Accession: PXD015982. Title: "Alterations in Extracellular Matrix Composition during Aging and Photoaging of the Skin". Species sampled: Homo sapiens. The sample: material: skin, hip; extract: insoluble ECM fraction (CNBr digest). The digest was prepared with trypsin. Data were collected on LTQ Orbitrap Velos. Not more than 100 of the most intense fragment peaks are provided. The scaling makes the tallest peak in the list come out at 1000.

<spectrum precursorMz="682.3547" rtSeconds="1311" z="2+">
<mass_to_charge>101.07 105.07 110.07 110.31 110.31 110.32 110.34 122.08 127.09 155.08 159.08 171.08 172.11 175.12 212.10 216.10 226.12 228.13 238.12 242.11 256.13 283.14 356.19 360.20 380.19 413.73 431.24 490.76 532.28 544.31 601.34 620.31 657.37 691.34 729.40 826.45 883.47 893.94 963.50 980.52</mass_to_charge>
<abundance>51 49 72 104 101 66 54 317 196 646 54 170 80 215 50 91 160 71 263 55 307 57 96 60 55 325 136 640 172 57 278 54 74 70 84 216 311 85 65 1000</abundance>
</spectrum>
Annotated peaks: 101.07 -> a2; 127.09 -> int PG-28; 155.08 -> int PG; 159.08 -> int GT; 175.12 -> y1; 226.12 -> b3; 238.12 -> int PGT-18; 256.13 -> int PGT; 283.14 -> b4; 360.20 -> y3; 380.19 -> int PGPQ; 413.73 -> y8(2+); 431.24 -> y4; 490.76 -> y10(2+); 532.28 -> y11-18(2+); 544.31 -> y5; 601.34 -> y6; 729.40 -> y7; 826.45 -> y8; 883.47 -> y9; 963.50 -> y10-17; 980.52 -> y10
What it could be:
#1 GAPGTPGPQGIAGQR - secure, 98%
PTMs: none; Theoretical neutral mass: 1362.7004 Da; Precursor error: -4.1 ppm; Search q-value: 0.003; From protein: Collagen alpha-1(I) chain (COL1A1, P02452); Residues: 944-958; Organism: Homo sapiens; Observed mass: 1362.695 Da; Peptide ends: one end was not made by the enzyme; Order not fixed by the main ion series: G1-P3, G13-Q14